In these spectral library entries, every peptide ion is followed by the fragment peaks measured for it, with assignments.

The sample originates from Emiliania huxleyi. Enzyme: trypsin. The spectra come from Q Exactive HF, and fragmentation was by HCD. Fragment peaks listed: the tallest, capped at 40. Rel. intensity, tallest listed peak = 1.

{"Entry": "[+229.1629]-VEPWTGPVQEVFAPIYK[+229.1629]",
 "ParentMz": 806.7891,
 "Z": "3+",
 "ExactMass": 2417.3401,
 "moz": [986.5362, 899.4835, 857.4940, 842.4597, 749.4765, 741.4146, 641.4193, 630.3327, 539.3398, 528.3351, 477.3242, 471.3138, 458.2817, 441.2400, 376.2762, 343.2548, 329.2388, 325.1875, 315.2597, 277.0857, 259.0750, 258.1089, 248.1814, 241.0822, 230.1706, 213.0872, 211.1445, 197.1288, 195.0768, 185.0560, 183.1496, 180.1021, 175.1193, 169.1338, 169.0975, 159.0920, 155.0818, 141.1025, 136.0760, 120.0812],
 "rel_int": [0.241, 0.219, 0.096, 0.094, 0.297, 0.091, 0.180, 0.167, 0.475, 0.158, 0.252, 0.091, 0.338, 0.109, 0.738, 0.186, 0.135, 0.114, 0.090, 0.122, 0.124, 0.175, 0.100, 0.118, 1.000, 0.101, 0.123, 0.189, 0.124, 0.099, 0.397, 0.092, 0.218, 0.262, 0.185, 0.099, 0.144, 0.147, 0.162, 0.417],
 "annotation": ["", "b6", "", "b5", "y4", "b4", "", "", "y2", "", "", "", "b2", "", "y1", "", "b1", "internal PVQ", "", "", "", "", "", "", "cleaved tag", "", "", "", "", "", "", "", "", "", "", "immonium W", "", "", "immonium Y", "immonium F"]}
Confidence: confident